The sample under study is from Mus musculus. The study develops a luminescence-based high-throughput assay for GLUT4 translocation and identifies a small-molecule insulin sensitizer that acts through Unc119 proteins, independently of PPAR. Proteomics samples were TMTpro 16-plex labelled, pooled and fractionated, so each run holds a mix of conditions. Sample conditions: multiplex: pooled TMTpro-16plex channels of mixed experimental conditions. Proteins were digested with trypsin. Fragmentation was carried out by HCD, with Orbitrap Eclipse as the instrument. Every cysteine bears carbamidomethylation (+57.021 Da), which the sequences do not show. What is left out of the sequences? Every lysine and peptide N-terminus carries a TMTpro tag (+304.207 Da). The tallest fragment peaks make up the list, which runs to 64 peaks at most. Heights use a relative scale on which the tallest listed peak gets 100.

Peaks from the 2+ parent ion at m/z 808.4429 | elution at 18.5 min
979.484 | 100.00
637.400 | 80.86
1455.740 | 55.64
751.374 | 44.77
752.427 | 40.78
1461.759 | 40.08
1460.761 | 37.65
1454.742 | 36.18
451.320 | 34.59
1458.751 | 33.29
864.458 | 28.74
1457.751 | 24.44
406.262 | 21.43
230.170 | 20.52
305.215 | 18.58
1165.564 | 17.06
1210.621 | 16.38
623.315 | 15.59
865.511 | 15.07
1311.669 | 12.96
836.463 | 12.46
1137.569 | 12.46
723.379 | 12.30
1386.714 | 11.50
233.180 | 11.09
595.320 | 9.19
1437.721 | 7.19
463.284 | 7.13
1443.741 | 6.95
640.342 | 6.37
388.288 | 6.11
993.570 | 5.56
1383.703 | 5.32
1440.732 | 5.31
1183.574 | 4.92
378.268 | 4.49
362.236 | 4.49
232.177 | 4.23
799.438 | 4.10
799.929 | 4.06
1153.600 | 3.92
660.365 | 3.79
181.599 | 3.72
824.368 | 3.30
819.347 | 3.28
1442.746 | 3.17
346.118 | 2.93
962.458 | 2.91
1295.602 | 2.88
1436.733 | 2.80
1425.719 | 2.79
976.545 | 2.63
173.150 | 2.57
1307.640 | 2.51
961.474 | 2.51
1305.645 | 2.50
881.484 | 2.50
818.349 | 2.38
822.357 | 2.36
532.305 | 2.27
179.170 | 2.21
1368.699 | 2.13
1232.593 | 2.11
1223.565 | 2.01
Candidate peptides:
  TGCQIDWK [99%]
Mods: only the fixed ones
Formula: C59[13C]14H116N14[15N]4O20S
Mass error: +1.7 ppm
Matched intensity: 57%
Backbone bonds with an ion: 7 of 7
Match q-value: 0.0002
Taxon: Mus musculus
Measured neutral mass: 1614.871 Da
Specificity: one end was not made by the enzyme
Ion assignments:
ion	m/z
whole tag	305.215
int GCQ	346.118
a1	378.268
b1	406.262
y1	451.320
b2	463.284
a3	595.320
b3	623.315
y2	637.400
a4	723.379
b4	751.374
y3	752.427
prec-H2O^2	799.438
prec-NH3^2	799.929
a5	836.463
b5	864.458
y4	865.511
b6-H2O	961.474
b6-NH3	962.458
y5-NH3	976.545
b6	979.484
y5	993.570
a7	1137.569
y6	1153.600
b7	1165.564
y7	1210.621